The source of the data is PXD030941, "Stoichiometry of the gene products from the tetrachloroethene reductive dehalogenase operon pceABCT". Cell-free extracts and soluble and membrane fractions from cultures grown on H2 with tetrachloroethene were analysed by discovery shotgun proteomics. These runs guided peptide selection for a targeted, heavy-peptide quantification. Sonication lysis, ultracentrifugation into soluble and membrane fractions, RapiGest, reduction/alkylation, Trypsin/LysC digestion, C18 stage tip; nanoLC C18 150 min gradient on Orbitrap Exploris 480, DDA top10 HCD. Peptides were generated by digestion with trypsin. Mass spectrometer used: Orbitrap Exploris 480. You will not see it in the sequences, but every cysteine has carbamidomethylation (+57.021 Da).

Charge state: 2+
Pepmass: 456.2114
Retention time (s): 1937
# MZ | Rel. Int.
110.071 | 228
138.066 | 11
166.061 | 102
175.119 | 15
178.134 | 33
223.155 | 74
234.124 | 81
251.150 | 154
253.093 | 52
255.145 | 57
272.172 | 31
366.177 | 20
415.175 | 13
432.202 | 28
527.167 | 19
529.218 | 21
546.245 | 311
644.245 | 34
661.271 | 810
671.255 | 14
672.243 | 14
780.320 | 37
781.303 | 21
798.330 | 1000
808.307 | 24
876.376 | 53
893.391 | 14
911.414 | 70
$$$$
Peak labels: 175.119 = y1 +R; 272.172 = y2 +P; 432.202 = y3 +C; 546.245 = y4 +N; 661.271 = y5 +D; 798.330 = y6 +H; 251.150 = b2 +LH; 366.177 = b3 +D; 255.145 = y2-NH3; 415.175 = y3-NH3; 529.218 = y4-NH3; 644.245 = y5-NH3; 780.320 = y6-H2O; 781.303 = y6-NH3; 223.155 = a2; 911.414 = precursor; 253.093 = internal-HD; 527.167 = internal-HDNC; 110.071 = immonium H
Best hit: LHDNCPR (secure, 99%)
PTMs: only the fixed ones
Formula: C36H58N14O12S
Precursor mass error: +0.3 ppm
Intensity explained: 90%
Backbone bonds with an ion: 6 of 6
Observed mass: 910.408 Da
Termini: one end was not made by the enzyme
Order taken from the database: none